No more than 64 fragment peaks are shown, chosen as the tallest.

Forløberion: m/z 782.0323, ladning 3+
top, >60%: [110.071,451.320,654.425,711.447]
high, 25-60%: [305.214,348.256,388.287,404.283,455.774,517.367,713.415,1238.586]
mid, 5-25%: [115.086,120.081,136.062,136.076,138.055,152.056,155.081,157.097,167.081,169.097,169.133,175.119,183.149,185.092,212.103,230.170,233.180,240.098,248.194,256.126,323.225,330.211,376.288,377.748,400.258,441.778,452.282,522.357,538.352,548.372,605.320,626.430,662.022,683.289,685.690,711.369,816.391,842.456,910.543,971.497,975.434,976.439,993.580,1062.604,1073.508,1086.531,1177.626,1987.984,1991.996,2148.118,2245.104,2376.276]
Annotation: 713.415 y3+ +K(tmtpro)DF; 842.456 y4+ +E; 971.497 y5+ +E; 1086.531 y6+ +D; 404.283 b1+ +(tmtpro)-V; 517.367 b2+ +L; 654.425 b3+ +H; 711.447 b4+ +G; 910.543 b6+ +AQ; 455.774 b6++; 993.580 b7-H3PO4+; 376.288 a1+; 626.430 a3+; 110.071 Imm-H; 120.081 Imm-F; 305.214 tag ion
ID: (tmtpro)-VLHGAQT(ph)S(ph)DEEK(tmtpro)DF
Certainty: high, 99%
Error: +2.9 ppm | Cleavages seen: 9 of 13 | Species: Rattus norvegicus | Residues the ladder does not order: A5-Q6, T7-S8, K12-F14

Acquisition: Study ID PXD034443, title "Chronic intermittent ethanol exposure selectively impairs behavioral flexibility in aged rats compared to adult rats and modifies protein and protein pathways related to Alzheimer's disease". Species of origin: Rattus norvegicus. Recorded for this sample: material: hippocampus; time: aged (70 weeks old at start); extract: phosphopeptide enrichment; tmt mix: ethanol gavage and water gavage rats; fraction: 4. The enzyme used for digestion was trypsin. These spectra were measured on Q Exactive HF.